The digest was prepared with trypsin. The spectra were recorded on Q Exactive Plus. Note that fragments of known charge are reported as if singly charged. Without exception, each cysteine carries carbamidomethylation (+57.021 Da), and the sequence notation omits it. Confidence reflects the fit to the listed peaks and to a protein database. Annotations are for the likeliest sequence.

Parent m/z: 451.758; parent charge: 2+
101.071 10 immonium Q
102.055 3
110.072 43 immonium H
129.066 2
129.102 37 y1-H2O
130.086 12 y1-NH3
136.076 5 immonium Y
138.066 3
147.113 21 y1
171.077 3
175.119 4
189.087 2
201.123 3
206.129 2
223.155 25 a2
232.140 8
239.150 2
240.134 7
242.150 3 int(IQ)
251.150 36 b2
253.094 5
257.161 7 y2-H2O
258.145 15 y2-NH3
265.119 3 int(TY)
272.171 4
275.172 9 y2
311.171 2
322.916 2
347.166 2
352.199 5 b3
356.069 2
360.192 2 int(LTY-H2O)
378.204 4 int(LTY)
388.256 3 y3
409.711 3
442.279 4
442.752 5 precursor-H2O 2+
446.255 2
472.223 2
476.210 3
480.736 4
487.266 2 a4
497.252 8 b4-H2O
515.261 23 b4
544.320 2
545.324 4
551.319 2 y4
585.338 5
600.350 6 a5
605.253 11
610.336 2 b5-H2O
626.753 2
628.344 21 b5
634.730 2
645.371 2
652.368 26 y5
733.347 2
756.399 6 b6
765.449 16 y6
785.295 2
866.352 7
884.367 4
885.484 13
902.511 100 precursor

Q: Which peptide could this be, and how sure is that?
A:
  HLTYIQK - very high, 99%

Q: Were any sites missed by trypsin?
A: No site was missed.

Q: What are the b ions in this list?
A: b2, b3, b4, b5 and b6.